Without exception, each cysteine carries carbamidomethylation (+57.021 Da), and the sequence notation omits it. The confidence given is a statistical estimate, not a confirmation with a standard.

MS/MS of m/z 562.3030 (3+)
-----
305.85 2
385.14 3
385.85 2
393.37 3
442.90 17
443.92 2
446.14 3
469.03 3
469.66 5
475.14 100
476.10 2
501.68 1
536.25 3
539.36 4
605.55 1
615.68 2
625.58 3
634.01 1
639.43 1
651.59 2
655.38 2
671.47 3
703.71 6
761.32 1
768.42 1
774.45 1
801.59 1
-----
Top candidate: CRSLGPKPVSQVSNR, probability 70%; or another sequence or form, probability 30%
Annotation: {"475.14": "y4", "671.47": "b6", "655.38": "b12++", "476.10": "y4 13C"}

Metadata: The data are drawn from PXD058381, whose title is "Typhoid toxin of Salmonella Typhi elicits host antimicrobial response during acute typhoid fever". Material from Homo sapiens was analysed. Plasma immunodepleted of 14 abundant proteins (MARS-14), acetone precipitated, S-Trap trypsin digestion; nanoLC (125 min gradient, C18) on Orbitrap Elite, label-free quantification with MaxQuant. Experimental condition: material: blood plasma, immunodepleted of 14 abundant proteins. enzyme=trypsin. The fragmentation method was CID, and the measurements were made on LTQ Orbitrap Elite. MS2 resolution: low (0.5 m/z tolerance).